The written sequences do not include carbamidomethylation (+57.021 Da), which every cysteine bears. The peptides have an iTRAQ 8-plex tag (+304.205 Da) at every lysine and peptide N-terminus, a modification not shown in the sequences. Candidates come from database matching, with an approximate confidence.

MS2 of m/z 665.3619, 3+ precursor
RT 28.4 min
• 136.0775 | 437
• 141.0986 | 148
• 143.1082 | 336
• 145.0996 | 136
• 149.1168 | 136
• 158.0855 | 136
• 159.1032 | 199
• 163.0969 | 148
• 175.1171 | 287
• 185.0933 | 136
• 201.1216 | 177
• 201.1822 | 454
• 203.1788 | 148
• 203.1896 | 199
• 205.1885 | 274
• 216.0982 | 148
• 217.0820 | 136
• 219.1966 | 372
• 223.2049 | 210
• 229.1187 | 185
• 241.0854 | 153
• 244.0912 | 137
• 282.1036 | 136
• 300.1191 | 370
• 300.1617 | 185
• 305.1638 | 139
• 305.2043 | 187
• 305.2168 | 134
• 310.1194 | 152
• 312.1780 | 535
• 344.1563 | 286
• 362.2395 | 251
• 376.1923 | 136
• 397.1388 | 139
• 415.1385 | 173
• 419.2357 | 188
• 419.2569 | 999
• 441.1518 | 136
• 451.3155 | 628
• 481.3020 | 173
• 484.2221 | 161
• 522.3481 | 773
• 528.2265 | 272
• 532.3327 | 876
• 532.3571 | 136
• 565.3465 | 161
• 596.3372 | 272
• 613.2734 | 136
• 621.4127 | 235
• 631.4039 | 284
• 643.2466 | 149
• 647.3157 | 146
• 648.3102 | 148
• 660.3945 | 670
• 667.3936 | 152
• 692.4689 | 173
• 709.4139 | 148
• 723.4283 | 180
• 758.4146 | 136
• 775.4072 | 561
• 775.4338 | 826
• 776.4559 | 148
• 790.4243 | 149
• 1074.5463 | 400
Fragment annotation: 451.32 y1 | 522.35 y2 | 621.41 y3 | 692.47 y4 | 419.26 b1 | 532.33 b2 | 660.39 b3 | 775.43 b4 | 1074.55 b7 | 300.12 int DPS | 528.23 int PSDLD
Candidate: NIQDPSDLDAVAK (prob. 90%)
Formula: C72[13C]14H144N22[15N]2O29; Mass error: -15.2 ppm; Explained intensity: 37%; Bonds covered: 9 of 12; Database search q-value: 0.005; Protein: Family with sequence similarity 120A (FAM120A, A0ABI7WZ86); Taxon: Felis catus; Neutral mass: 1993.064 Da; Stretches of unproven order: P5-D7, L8-D9

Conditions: The sample comes from Felis catus. Experimental condition: time: 7 days post-infection. Digestion enzyme: trypsin. Data acquired on TripleTOF 5600.